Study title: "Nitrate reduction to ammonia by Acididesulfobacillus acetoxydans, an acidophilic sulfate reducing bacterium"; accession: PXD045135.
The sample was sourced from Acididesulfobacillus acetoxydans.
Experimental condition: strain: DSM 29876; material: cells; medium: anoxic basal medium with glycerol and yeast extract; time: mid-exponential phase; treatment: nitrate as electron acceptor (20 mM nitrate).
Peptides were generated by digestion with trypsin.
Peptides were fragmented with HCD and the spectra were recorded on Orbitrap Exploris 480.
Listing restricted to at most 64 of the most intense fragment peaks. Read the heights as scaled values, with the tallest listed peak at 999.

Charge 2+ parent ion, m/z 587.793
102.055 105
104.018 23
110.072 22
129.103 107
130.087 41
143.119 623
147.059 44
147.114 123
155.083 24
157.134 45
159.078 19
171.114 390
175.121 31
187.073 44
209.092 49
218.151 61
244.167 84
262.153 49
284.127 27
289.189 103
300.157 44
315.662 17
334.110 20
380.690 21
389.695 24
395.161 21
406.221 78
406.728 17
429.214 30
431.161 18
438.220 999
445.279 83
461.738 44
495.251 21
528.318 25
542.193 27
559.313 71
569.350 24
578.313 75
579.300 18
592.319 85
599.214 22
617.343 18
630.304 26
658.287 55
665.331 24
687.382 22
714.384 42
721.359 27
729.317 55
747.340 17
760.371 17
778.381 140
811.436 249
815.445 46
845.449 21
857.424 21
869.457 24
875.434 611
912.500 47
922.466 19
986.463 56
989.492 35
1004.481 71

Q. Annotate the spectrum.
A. y1+ (147.11) | y2+ (218.15) | y3+ (289.19) | y5+ (445.28) | y6+ (592.32) | y7+ (721.36) | y8+ (778.38) | y8++ (389.70) | y9+ (875.43) | y9++ (438.22) | y10+ (1004.48) | b2+ (171.11) | b3+ (300.16) | y1-H2O+ (129.10) | y1-NH3+ (130.09) | y6-CH4SO+ (528.32) | y8-CH4SO+ (714.38) | y8-H2O+ (760.37) | y8-H2O++ (380.69) | y9-CH4SO+ (811.44) | y9-H2O+ (857.42) | y9-CH4SO++ (406.22) | y9-H2O++ (429.21) | y10-H2O+ (986.46) | a2+ (143.12) | int PG (155.08) | int GE-CO (159.08) | int GE (187.07) | int EPG (284.13) | int GEM(+15.99) (334.11) | int PGEM(+15.99) (431.16) | imm. E (102.06)

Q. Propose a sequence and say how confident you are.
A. GIEPGEM(+15.99)GVAAK
Confidence: confident, 99%

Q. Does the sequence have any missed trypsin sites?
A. The peptide contains none.

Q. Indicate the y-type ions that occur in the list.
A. y1, y2, y3, y5, y6, y7, y8, y9 and y10.